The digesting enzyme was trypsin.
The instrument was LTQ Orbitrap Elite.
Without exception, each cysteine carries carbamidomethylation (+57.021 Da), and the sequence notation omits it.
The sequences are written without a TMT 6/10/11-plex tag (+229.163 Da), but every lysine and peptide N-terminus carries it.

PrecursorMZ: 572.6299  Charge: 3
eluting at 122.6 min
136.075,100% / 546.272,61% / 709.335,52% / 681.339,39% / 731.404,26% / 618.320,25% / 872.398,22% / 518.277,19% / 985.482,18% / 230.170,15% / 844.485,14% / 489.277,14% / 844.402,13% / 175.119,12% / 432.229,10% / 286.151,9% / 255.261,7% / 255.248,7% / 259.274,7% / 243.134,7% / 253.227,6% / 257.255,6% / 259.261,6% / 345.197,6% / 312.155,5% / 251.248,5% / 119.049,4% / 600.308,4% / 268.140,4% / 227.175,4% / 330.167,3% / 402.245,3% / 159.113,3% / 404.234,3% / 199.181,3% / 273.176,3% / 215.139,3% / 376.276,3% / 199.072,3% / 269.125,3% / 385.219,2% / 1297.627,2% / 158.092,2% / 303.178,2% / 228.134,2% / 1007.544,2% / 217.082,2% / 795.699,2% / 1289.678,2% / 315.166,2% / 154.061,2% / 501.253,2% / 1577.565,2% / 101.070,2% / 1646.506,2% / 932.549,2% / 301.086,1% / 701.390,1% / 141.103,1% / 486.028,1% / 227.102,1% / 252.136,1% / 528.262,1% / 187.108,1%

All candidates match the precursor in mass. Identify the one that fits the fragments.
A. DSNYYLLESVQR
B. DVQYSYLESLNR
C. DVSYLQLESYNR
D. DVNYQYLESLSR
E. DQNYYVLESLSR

Answer: A

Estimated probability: 0.99
Ions assigned:
imm(Q): 101.070
imm(Y): 136.075
y(1)-17: 158.092
int. SV-28: 159.113
y(1): 175.119
int. SV: 187.108
int. ES-18: 199.072
int. LL-28: 199.181
int. LE-28: 215.139
int. ES: 217.082
int. LL: 227.175
int. VQ: 228.134
intact tag: 230.170
int. LE: 243.134
y(2)-17: 286.151
y(2): 303.178
int. LES-18: 312.155
int. SVQ: 315.166
int. LES: 330.167
b(1): 345.197
y(3)-17: 385.219
y(3): 402.245
a(2): 404.234
b(2): 432.229
y(4): 489.277
a(3): 518.277
b(3)-18: 528.262
b(3): 546.272
y(5)-18: 600.308
y(5): 618.320
a(4): 681.339
b(4): 709.335
y(6): 731.404
a(5): 844.402
y(7): 844.485
b(5): 872.398
b(6): 985.482
y(8): 1007.544